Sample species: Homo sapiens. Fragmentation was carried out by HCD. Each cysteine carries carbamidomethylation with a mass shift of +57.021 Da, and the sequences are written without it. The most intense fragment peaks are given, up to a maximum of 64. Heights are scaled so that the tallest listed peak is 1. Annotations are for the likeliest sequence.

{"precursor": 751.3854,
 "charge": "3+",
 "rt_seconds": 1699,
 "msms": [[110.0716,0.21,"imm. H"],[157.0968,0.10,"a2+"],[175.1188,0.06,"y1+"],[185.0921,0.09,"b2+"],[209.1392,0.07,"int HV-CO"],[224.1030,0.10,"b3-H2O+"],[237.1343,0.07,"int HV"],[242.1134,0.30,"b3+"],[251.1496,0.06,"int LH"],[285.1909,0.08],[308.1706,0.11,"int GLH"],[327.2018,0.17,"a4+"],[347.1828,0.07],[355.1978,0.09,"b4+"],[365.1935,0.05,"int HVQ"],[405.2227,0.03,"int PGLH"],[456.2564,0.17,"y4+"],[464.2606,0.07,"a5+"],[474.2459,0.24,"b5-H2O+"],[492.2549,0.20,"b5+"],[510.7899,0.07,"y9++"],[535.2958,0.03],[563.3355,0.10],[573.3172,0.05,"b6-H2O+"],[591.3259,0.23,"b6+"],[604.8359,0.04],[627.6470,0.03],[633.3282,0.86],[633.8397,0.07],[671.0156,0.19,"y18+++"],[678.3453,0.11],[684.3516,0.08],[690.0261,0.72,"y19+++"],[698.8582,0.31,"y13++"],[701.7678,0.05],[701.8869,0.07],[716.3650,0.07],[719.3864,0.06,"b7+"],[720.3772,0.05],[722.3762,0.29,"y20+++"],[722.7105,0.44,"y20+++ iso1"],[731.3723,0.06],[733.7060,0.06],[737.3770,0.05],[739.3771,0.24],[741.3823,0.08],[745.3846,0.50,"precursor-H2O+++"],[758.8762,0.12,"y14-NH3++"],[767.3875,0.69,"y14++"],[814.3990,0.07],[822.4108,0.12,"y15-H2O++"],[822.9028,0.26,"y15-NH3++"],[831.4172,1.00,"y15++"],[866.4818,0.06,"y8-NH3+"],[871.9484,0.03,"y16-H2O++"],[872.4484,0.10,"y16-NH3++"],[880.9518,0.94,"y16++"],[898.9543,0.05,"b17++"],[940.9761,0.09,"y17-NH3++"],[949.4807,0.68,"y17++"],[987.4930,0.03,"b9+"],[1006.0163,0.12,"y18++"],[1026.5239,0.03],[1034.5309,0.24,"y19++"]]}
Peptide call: SPGLHVQHMGTSHGITRPSPR
Estimated confidence: 0.99
Modified residues: none
Calculated mass: 2251.1393 Da
Matched intensity: 81%
Cleavages seen: 12 of 20
Observed mass: 2251.134 Da
Residues the ladder does not order: G10-S12, H13-R17, P18-P20